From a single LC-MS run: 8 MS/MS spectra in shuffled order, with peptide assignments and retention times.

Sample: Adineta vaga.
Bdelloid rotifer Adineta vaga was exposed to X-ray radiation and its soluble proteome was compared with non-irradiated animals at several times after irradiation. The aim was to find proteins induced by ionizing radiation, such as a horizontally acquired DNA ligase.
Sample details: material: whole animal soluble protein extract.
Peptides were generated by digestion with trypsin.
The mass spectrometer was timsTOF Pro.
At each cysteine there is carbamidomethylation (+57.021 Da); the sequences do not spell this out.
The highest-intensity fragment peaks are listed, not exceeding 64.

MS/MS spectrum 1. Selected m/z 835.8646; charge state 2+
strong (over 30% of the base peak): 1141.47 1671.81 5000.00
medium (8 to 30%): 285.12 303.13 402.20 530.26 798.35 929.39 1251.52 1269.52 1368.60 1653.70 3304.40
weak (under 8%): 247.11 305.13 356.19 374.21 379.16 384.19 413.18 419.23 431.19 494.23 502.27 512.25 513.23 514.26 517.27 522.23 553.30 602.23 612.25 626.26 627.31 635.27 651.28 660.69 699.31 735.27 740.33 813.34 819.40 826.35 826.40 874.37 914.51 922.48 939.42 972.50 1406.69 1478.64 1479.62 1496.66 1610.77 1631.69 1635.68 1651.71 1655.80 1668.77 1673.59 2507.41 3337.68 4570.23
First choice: SSQVQPDMFEDMTR (high, 99%)
Peak labels:
mz,ion
522.23,y4
651.28,y5
798.35,y6
929.39,y7
1141.47,y9
1269.52,y10
635.27,y10(2+)
1368.60,y11
1496.66,y12
303.13,b3
402.20,b4
530.26,b5
627.31,b6
1251.52,y10-H2O
626.26,y10-H2O(2+)
1478.64,y12-H2O
1479.62,y12-NH3
285.12,b3-H2O
384.19,b4-H2O
512.25,b5-H2O
513.23,b5-NH3
374.21,a4
356.19,internal QVQ
735.27,internal PDMFED
Eluted at 54.6 min

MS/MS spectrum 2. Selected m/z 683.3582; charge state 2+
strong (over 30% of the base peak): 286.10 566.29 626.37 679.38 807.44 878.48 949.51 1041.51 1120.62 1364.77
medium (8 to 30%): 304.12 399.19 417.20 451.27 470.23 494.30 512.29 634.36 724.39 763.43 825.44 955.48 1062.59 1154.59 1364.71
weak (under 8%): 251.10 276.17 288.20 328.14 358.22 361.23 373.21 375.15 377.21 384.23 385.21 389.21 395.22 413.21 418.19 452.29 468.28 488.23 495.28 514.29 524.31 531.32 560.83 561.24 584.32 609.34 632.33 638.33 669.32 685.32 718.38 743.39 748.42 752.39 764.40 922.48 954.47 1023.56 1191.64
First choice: SSELAAQLDYLR (high, 99%)
Peak labels:
mz,ion
288.20,y2
451.27,y3
566.29,y4
679.38,y5
807.44,y6
878.48,y7
949.51,y8
1062.59,y9
1191.64,y10
304.12,b3
417.20,b4
488.23,b5
395.22,y6-H2O(2+)
286.10,b3-H2O
399.19,b4-H2O
470.23,b5-H2O
669.32,b7-H2O
Eluted at 57.8 min

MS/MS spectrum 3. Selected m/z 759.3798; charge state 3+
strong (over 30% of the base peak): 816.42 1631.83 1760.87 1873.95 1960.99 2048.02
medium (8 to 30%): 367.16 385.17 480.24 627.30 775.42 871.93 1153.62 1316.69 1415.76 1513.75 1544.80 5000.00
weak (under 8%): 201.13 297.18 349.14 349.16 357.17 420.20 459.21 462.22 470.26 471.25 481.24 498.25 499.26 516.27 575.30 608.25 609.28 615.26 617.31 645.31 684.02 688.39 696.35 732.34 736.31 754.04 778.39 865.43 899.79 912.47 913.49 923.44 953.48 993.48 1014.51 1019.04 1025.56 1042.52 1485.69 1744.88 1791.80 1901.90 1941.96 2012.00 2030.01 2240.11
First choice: EVSSLESEVYQLHSLLADEK (high, 99%)
Peak labels:
mz,ion
462.22,y4
575.30,y5
688.39,y6
775.42,y7
912.47,y8
1025.56,y9
1153.62,y10
1316.69,y11
1415.76,y12
1544.80,y13
1631.83,y14
816.42,y14(2+)
1760.87,y15
1873.95,y16
1960.99,y17
2048.02,y18
516.27,b5
645.31,b6
732.34,b7
871.93,y15-H2O(2+)
2030.01,y18-H2O
385.17,b4-H2O
498.25,b5-H2O
627.30,b6-H2O
201.13,a2
459.21,internal LESE
Eluted at 82.9 min

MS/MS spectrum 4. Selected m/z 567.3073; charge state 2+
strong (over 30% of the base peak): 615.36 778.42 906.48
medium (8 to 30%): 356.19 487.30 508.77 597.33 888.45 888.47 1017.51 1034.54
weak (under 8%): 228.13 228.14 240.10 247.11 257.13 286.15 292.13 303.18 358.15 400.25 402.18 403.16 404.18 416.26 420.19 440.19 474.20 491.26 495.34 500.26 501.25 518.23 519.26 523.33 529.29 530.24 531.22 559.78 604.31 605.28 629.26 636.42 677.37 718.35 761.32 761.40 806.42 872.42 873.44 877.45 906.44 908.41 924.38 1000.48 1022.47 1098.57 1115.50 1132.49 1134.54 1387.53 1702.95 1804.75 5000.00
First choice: VQQYQALQR (high, 99%)
Peak labels:
mz,ion
303.18,y2
416.26,y3
487.30,y4
615.36,y5
778.42,y6
906.48,y7
1034.54,y8
228.14,b2
356.19,b3
519.26,b4
718.35,b6
286.15,y2-NH3
761.40,y6-NH3
1017.51,y8-NH3
501.25,b4-H2O
491.26,a4
292.13,internal QY
420.19,internal QQY
Eluted at 16.9 min

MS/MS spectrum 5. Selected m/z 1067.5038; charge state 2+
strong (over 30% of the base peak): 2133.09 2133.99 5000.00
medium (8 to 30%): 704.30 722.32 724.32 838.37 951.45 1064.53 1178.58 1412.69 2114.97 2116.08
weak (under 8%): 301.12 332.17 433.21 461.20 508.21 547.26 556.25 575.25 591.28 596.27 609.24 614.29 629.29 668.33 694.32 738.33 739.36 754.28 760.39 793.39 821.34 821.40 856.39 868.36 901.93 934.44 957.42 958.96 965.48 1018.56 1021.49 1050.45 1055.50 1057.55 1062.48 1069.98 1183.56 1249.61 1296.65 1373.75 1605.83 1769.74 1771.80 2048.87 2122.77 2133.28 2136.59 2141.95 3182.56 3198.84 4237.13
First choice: MSIENFYANLINQYEER (high, 99%)
Peak labels:
mz,ion
433.21,y3
596.27,y4
724.32,y5
838.37,y6
951.45,y7
1064.53,y8
1178.58,y9
1249.61,y10
1412.69,y11
901.93,y14(2+)
332.17,b3
461.20,b4
575.25,b5
722.32,b6
1183.56,b10
1296.65,b11
821.34,y6-NH3
934.44,y7-NH3
704.30,b6-H2O
868.36,b7-NH3
547.26,a5
694.32,a6
2133.99,p
Eluted at 90.5 min

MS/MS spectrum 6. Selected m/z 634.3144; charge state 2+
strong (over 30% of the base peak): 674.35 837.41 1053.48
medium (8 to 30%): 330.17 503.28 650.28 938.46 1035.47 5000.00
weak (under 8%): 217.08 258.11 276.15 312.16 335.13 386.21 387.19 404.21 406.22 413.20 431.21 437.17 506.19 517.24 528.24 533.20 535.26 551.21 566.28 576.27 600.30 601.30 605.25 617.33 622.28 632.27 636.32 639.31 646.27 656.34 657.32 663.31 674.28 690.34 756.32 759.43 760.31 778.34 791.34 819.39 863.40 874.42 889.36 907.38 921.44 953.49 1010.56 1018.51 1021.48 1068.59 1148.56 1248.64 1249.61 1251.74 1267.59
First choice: TIDTYGNVQEK (high, 99%)
Peak labels:
mz,ion
276.15,y2
404.21,y3
503.28,y4
617.33,y5
674.35,y6
837.41,y7
938.46,y8
1053.48,y9
330.17,b3
431.21,b4
386.21,y3-H2O
387.19,y3-NH3
600.30,y5-NH3
656.34,y6-H2O
657.32,y6-NH3
921.44,y8-NH3
1035.47,y9-H2O
1148.56,y10-H2O
312.16,b3-H2O
413.20,b4-H2O
576.27,b5-H2O
217.08,internal DT
335.13,internal YGN
Eluted at 21.7 min

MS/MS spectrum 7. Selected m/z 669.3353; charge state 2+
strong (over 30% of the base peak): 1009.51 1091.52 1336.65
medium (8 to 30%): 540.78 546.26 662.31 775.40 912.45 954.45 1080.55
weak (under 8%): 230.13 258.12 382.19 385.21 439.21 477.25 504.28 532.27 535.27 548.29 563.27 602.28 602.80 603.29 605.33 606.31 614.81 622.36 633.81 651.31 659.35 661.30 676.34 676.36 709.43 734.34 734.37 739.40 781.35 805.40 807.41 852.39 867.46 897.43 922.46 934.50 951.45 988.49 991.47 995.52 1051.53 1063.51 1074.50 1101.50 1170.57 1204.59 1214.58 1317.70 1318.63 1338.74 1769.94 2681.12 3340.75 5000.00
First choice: AWAPHLEQETR (high, 99%)
Peak labels:
mz,ion
662.31,y5
775.40,y6
912.45,y7
1009.51,y8
1080.55,y9
540.78,y9(2+)
633.81,y10(2+)
258.12,b2
563.27,b5
676.36,b6
805.40,b7
1063.51,y9-NH3
532.27,y9-NH3(2+)
230.13,a2
477.25,internal PHLE
734.34,internal PHLEQE
Eluted at 27.7 min

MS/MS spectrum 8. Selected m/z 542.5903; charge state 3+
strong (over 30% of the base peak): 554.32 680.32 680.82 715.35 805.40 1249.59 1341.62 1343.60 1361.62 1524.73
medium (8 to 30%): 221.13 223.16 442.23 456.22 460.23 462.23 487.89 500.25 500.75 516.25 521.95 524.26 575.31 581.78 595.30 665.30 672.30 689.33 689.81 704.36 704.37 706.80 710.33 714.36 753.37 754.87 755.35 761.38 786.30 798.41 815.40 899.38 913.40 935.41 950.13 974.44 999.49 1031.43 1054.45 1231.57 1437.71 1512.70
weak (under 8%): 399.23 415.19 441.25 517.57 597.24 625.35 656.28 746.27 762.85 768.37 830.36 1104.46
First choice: TFQSYGHTELDTAR (high, 99%)
Peak labels:
mz,ion
462.23,y4
575.31,y5
704.36,y6
805.40,y7
999.49,y9
500.25,y9(2+)
581.78,y10(2+)
1249.59,y11
689.33,y12(2+)
1524.73,y13
762.85,y13(2+)
1231.57,y11-H2O
680.32,y12-H2O(2+)
680.82,y12-NH3(2+)
221.13,a2
500.75,y9(2+) iso1
Eluted at 28.4 min